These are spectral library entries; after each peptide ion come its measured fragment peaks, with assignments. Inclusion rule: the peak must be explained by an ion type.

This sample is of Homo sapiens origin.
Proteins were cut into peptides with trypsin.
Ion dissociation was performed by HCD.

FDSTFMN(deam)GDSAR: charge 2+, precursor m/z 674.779
(120.081, 1.00) "immonium F"
(161.092, 0.03) "ST-CO internal"
(171.076, 0.06) "ST-H2O internal"
(175.119, 0.14) "y1"
(189.087, 0.05) "ST internal"
(221.126, 0.03) "TF-CO internal"
(235.107, 0.26) "a2"
(249.123, 0.06) "TF internal"
(263.102, 0.52) "b2"
(279.115, 0.03) "FM internal"
(332.124, 0.11) "b3-H2O"
(333.188, 0.25) "y3"
(350.134, 0.04) "b3"
(419.122, 0.03) "MN(deam)GD internal"
(433.170, 0.15) "b4-H2O"
(448.219, 0.03) "y4"
(451.183, 0.04) "b4"
(505.238, 0.36) "y5"
(580.240, 0.05) "b5-H2O"
(602.256, 0.03) "y6-H2O"
(620.263, 0.71) "y6"
(751.305, 0.65) "y7"
(898.372, 0.34) "y8"
(999.417, 0.09) "y9"
(1086.443, 0.18) "y10"
(1201.466, 0.04) "y11"
Probability correct: 99%